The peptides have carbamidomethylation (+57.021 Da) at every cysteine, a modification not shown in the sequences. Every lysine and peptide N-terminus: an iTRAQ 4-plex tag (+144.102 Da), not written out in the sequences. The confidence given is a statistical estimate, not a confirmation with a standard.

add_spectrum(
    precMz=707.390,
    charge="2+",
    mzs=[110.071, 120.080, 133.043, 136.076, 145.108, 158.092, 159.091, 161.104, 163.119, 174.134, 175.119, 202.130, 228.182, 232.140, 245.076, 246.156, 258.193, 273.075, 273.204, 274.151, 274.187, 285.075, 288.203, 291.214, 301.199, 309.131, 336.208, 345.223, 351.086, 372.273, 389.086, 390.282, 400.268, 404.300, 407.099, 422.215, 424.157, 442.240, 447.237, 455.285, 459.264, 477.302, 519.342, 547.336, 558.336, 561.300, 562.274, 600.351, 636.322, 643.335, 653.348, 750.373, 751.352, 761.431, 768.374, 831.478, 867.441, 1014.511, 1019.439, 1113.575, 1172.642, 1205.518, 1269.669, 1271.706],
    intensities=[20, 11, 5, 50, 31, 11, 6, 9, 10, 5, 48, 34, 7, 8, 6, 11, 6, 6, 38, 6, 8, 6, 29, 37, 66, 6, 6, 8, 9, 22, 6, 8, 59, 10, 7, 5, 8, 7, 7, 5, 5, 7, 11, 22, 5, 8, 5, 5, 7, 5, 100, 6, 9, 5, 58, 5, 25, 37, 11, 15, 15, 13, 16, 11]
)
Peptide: GVVFVN(deam)GHNLGR (99%)
Molecular formula: C60[13C]3H100N19[15N]O17
Monoisotopic mass: 1412.7646 Da
Intensity explained: 65%
Organism: Mus musculus
Stretches of unproven order: G7-H8
What each peak is: imm(H) (110.071); imm(F) (120.080); cleaved tag (145.108); y1-NH3 (158.092); a1 (174.134); y1 (175.119); b1 (202.130); y2 (232.140); a2 (273.204); b2 (301.199); internal GHN (309.131); y3 (345.223); a3 (372.273); b3 (400.268); internal GHNL (422.215); internal N(deam)GHN (424.157); y4-NH3 (442.240); y4 (459.264); a4 (519.342); b4 (547.336); y6-NH3 (636.322); y6 (653.348); y7-NH3 (751.352); b6 (761.431); y7 (768.374); y8 (867.441); y9 (1014.511); y10 (1113.575)

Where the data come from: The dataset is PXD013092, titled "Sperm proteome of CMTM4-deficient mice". The sample material stems from Mus musculus. Sample details: material: sperm; itraq mix: Cmtm4 knockout and wild type. Enzyme used for proteolysis: trypsin. Acquisition was done on Q Exactive.